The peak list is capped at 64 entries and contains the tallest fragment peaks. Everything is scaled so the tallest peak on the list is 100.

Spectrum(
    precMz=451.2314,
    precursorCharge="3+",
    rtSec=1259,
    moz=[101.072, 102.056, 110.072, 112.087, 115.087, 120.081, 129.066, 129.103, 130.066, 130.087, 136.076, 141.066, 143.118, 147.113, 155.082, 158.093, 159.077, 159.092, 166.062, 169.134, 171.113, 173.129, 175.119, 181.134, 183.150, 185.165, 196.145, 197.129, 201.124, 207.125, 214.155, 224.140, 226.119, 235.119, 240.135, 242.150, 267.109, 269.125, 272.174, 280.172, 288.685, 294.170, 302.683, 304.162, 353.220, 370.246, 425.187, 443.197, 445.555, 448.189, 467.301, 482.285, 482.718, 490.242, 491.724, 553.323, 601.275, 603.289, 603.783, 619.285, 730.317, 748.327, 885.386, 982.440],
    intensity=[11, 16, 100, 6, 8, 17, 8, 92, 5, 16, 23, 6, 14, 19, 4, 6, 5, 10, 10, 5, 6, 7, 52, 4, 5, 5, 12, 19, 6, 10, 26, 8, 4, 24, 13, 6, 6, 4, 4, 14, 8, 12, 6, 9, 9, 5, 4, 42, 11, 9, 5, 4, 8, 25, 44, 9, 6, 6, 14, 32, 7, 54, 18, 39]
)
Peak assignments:
| m/z | ion |
|---|---|
| 110.072 | imm(H) |
| 748.327 | y5+ |
| 175.119 | y1+ |
| 491.724 | y7++ |
| 443.197 | y6++ |
| 982.440 | y7+ |
| 619.285 | y4+ |
| 214.155 | int QL-CO |
| 490.242 | y3+ |
| 235.119 | int PH |
| 885.386 | y6+ |
| 102.056 | imm(E) |
| 603.783 | y9-NH3++ |
| 240.135 | b2-NH3+ |
| 294.170 | b5-NH3++ |
| 445.555 | prec-NH3+++ |
| 101.072 | imm(Q) |
| 207.125 | int PH-CO |
| 159.092 | imm(W) |
| 353.220 | b3-NH3+ |
| 304.162 | y2+ |
| 482.718 | y7-H2O++ |
| 730.317 | y5-H2O+ |
| 267.109 | int HE |
| 242.150 | int QL |
| 601.275 | y4-H2O+ |
| 603.289 | y9-H2O++ |
| 302.683 | b5++ |
| 158.093 | y1-NH3+ |
| 112.087 | imm(R-NH3) |
| 370.246 | b3+ |
| 467.301 | b4+ |
Top candidate: KQLPHEEWER
Posterior probability: 99%
Could also be: nothing close
Calculated mass: 1350.6680 Da; Mass error: +3.2 ppm; Matched intensity: 64%; Cleavages seen: 7 of 9; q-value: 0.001; Neutral mass: 1350.672 Da

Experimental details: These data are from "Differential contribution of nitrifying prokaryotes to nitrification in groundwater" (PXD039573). Experimental condition: material: groundwater filter biomass (0.2 µm); setting: karstic carbonate rock aquifer groundwater; extract: phenol-chloroform protein extract, in-gel tryptic digest. The protease used was trypsin. Spectra were recorded on Q Exactive HF using HCD fragmentation.